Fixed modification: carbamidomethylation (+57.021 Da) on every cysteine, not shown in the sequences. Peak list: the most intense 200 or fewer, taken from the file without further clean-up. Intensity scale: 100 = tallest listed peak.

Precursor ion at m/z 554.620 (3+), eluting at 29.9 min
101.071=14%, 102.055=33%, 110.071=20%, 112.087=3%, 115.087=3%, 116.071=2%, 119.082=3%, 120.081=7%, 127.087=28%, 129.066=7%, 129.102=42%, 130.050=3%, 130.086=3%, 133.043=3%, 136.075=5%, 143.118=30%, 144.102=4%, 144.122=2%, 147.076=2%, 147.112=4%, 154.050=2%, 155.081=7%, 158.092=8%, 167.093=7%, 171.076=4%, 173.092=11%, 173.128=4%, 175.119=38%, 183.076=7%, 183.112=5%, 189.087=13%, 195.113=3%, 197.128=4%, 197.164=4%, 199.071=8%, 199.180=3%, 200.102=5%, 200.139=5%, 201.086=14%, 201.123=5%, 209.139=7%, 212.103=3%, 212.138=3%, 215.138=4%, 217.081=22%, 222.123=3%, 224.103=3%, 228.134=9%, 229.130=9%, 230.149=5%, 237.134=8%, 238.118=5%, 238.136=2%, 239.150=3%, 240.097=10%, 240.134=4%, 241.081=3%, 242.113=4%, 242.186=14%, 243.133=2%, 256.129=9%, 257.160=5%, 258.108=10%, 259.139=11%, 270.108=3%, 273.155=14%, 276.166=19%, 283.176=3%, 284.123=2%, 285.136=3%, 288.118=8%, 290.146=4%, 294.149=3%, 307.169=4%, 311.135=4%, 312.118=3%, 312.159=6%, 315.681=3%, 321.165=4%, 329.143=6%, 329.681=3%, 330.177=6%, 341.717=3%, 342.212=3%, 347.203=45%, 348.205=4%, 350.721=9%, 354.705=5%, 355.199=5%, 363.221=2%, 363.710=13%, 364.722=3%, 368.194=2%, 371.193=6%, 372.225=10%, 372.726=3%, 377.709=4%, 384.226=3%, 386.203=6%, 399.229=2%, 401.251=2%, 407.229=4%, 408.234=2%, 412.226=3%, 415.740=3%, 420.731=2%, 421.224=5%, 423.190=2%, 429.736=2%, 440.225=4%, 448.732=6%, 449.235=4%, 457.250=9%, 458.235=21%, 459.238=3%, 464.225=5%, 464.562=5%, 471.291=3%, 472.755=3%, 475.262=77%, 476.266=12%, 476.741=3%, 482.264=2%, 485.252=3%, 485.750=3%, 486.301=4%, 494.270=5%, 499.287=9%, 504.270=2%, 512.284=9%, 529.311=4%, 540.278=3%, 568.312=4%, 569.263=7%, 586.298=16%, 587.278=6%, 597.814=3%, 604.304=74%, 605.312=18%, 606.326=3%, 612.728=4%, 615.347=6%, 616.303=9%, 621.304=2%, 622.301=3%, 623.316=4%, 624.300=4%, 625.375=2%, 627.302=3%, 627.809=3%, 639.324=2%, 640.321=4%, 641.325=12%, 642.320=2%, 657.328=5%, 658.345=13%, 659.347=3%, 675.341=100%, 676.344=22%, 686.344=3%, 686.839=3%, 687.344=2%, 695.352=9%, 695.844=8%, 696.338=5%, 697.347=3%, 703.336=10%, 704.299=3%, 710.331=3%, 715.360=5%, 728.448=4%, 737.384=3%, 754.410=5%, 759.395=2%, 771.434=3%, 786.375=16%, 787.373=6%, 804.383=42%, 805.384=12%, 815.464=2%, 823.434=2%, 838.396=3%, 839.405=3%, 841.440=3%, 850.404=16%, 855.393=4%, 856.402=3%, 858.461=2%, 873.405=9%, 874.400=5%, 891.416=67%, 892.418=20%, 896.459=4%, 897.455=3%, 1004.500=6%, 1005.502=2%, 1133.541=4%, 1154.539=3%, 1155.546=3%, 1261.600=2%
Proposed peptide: TK(carb)KQELSEAEQATR - 0.85
Chemical formula: C67H116N22O27; Calculated monoisotopic mass: 1660.8380 Da; Bonds covered: 12 of 13; Stretches of unproven order: T1-K2
Assigned peaks: 101.07 immonium Q, 102.06 immonium E, 112.09 immonium R-NH3, 155.08 internal AT-H2O, 158.09 y1-NH3, 173.09 internal AT, 173.13 internal LS-CO, 175.12 y1, 183.08 internal EA-H2O, 183.11 internal LS-H2O, 189.09 internal SE-CO, 199.07 internal SE-H2O, 200.10 internal QA, 201.09 internal EA, 201.12 internal LS, 215.14 internal EL-CO, 217.08 internal SE, 229.13 y4-H2O++, 240.10 internal QE-H2O, 243.13 internal EL, 256.13 b2-NH3, 257.16 internal KQ, 258.11 internal QE, 259.14 y2-NH3, 270.11 internal SEA-H2O, 273.16 b2, 276.17 y2, 288.12 internal SEA, 311.14 internal AEQ-H2O, 321.17 b5-NH3++, 329.14 internal AEQ, 329.68 b5++, 330.18 y3-NH3, 347.20 y3, 348.21 y3 iso1, 368.19 internal KQE-H2O, 371.19 internal QEL, 377.71 b6-NH3++, 384.23 b3-NH3, 386.20 internal KQE, 401.25 b3, 420.73 b7-H2O++, 421.22 b7-NH3++, 429.74 b7++, 457.25 y4-H2O, 458.24 y4-NH3, 459.24 y4-NH3 iso1, 475.26 y4, 476.27 y4 iso1, 485.25 b8-H2O++, 485.75 b8-H2O++ iso1, 499.29 internal KQEL, 512.28 b4-NH3, 529.31 b4, 586.30 y5-H2O, 587.28 y5-NH3, 604.30 y5, 605.31 y5 iso1, 622.30 y11-H2O++, 641.33 b5-NH3, 657.33 y6-H2O, 658.35 b5, 659.35 b5 iso1, 675.34 y6, 676.34 y6 iso1, 686.34 y12-H2O++, 686.84 y12-NH3++, 687.34 y12-NH3++ iso1, 695.35 y12++, 754.41 b6-NH3, 771.43 b6, 786.38 y7-H2O, 787.37 y7-H2O iso1, 804.38 y7, 805.38 y7 iso1, 841.44 b7-NH3, 858.46 b7, 873.41 y8-H2O, 891.42 y8, 892.42 y8 iso1, 1004.50 y9, 1005.50 y9 iso1, 1133.54 y10, 1261.60 y11

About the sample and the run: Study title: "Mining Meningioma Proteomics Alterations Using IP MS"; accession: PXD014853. The analysed material came from Homo sapiens. Interaction partners of Annexin A2 (ANXA2) were sought in meningioma brain tumor tissue by immunoprecipitation with an ANXA2-specific antibody followed by LC-MS/MS. This belongs to a larger proteomics study of meningioma grades versus non-tumor controls. Sample conditions: material: brain tumor tissue lysate; treatment: immunoprecipitation with anti-ANXA2 antibody; extract: ANXA2 immunoprecipitate, SDS-PAGE separated. Protein digestion was performed with trypsin. Instrument: Q Exactive (fragmentation by HCD).